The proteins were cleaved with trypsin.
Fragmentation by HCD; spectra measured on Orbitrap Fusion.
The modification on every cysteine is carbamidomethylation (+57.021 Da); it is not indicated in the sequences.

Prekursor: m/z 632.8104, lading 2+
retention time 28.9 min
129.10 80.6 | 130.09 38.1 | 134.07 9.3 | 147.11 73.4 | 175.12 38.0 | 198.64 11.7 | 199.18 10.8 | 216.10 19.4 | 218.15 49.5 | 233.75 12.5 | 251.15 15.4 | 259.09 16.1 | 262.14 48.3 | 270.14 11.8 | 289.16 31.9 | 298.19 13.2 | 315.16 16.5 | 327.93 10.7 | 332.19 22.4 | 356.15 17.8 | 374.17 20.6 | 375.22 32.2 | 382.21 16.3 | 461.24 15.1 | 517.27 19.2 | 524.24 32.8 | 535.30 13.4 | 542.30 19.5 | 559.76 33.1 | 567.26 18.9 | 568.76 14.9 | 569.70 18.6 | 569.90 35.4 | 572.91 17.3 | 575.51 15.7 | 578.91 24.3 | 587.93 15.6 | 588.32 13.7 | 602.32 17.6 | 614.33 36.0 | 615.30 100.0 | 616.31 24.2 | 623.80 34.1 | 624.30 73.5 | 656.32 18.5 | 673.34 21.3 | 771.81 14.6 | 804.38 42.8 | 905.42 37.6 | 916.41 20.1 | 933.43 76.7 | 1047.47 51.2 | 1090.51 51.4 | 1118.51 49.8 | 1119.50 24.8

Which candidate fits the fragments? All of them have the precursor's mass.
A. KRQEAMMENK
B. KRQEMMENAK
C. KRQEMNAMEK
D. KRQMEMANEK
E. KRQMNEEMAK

It is B, KRQEMMENAK. The counts of b and y ions that match are 5 for A, 13 for B, 6 for C, 7 for D and 8 for E.

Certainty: 99%
Matched peaks:
y1-18	129.10
y1-17	130.09
y1	147.11
y2	218.15
y3-17	315.16
y3	332.19
y4	461.24
b8^2	524.24
b4	542.30
b9^2	559.76
y9^2	568.76
parent-18^2	623.80
parent-17^2	624.30
b5-17	656.32
b5	673.34
b6	804.38
a7	905.42
b7-17	916.41
b7	933.43
b8	1047.47
a9	1090.51
b9	1118.51
y9-17	1119.50